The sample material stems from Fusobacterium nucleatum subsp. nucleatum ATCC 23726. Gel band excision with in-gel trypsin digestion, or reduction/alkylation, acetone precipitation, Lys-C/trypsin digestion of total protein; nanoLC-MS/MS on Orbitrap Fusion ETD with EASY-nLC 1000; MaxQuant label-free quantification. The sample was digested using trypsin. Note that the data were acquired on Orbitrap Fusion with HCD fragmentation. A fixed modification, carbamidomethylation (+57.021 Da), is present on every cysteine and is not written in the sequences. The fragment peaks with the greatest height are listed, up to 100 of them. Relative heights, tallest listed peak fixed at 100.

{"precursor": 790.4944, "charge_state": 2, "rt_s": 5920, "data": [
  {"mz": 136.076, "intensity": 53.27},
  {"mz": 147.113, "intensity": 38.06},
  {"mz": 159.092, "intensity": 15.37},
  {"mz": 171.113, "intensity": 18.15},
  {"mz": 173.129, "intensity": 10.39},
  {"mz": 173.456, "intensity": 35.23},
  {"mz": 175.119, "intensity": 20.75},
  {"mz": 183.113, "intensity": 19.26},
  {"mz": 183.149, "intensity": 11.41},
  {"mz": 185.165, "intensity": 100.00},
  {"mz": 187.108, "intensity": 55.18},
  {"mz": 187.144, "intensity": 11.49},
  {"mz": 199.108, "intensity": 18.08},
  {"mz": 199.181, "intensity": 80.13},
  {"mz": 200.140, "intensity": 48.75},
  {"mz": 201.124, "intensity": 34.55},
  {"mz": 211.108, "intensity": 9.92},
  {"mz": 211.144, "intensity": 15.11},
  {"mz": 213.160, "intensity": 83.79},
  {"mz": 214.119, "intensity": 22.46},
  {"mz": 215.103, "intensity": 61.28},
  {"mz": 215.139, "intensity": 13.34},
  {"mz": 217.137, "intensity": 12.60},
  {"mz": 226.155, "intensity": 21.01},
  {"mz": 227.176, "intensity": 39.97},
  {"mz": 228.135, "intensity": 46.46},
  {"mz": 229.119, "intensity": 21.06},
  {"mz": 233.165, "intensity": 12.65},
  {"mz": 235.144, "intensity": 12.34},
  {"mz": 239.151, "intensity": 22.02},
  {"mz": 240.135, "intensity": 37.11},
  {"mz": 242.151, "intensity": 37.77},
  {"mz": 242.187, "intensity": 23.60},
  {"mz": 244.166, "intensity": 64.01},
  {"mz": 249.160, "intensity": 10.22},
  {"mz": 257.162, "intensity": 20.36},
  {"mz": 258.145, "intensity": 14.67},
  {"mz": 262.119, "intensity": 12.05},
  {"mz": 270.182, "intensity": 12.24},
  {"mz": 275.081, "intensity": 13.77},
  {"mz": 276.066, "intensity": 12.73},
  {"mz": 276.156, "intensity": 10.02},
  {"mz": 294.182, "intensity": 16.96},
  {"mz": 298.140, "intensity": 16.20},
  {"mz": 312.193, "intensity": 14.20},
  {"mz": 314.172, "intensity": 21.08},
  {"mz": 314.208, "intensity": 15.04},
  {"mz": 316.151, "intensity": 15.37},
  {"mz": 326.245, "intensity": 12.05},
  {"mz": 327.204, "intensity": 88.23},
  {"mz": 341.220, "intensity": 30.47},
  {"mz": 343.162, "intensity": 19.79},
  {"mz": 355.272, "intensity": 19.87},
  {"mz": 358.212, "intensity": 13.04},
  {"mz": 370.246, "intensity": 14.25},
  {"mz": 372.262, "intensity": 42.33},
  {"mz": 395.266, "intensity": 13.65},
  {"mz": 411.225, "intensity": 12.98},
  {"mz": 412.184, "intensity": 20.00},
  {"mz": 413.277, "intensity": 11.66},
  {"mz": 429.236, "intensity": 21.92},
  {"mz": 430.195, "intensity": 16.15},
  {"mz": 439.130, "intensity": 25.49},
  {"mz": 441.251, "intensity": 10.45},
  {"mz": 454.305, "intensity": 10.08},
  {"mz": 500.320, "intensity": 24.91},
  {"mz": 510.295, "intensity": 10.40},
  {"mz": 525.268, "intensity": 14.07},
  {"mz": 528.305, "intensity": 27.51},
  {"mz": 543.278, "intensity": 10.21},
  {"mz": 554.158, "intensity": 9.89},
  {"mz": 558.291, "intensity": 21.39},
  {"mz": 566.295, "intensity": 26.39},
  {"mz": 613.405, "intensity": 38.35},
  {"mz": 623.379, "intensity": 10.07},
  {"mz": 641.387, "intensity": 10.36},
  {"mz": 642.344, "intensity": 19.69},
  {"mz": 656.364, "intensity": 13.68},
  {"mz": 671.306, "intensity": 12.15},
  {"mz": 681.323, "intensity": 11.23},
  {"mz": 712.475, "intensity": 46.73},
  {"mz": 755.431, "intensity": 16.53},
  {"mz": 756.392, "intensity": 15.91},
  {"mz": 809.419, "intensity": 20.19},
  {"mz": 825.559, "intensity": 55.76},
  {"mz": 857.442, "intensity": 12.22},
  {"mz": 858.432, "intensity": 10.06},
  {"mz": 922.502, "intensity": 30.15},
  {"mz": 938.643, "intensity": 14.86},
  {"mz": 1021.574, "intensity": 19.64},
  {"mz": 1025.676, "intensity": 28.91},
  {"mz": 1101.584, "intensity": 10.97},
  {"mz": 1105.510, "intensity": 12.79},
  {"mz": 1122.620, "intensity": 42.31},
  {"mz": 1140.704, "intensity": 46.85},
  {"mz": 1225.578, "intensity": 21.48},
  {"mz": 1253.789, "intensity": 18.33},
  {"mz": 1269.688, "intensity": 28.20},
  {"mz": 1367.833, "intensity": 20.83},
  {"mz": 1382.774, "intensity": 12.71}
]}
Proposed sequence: IVNLDSIIVIQKPK
Estimated confidence: 99%
Error: +2.1 ppm; Intensity explained: 39%; Bonds covered: 12 of 13; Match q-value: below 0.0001; Protein: 2-C-methyl-D-erythritol 2,4-cyclodiphosphate synthase (ispF, D5RFR2); Protein positions: 92-105; Measured neutral mass: 1578.974 Da
What each peak is: y1 = 147.113, a2 = 185.165, b2 = 213.160, y2-H2O = 226.155, y2 = 244.166, internal LDS-H2O = 298.140, internal SII = 314.208, internal LDS = 316.151, internal IIV = 326.245, b3 = 327.204, internal VIQ = 341.220, internal NLD = 343.162, internal IQK = 370.246, y3 = 372.262, internal SIIV = 413.277, internal LDSI = 429.236, internal NLDS = 430.195, internal IVIQ = 454.305, y4 = 500.320, y5 = 613.405, b6 = 642.344, y6 = 712.475, b7 = 755.431, y7 = 825.559, y8 = 938.643, y9 = 1025.676, y10 = 1140.704, y11 = 1253.789, y12 = 1367.833
Another precursor seems to contribute: TPLFTVLKDEYVR/2 at m/z 790.94, with y1 = 175.119, b2 = 199.108, b3 = 312.193, y4 = 566.295, y5 = 681.323, y6 = 809.419, y7 = 922.502, y8 = 1021.574, y9 = 1122.620, y10 = 1269.688, y11 = 1382.774